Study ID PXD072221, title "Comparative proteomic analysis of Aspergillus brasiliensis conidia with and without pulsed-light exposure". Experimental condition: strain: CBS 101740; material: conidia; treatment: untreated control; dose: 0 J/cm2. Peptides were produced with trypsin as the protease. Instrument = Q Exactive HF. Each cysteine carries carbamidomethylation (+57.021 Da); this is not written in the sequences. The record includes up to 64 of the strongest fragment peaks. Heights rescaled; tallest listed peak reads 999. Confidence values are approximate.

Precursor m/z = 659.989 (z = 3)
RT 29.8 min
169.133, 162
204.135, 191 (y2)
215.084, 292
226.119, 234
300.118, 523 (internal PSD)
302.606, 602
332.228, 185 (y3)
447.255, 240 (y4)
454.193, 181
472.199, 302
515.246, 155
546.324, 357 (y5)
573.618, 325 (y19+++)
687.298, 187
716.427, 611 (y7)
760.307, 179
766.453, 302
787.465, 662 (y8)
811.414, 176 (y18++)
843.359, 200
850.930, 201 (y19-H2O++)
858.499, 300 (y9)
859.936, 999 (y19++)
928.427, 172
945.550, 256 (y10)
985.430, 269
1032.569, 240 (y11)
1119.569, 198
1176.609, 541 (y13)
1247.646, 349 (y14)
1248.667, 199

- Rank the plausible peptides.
  * GAMPSDTAAGSSSAAGLVDKGK	99%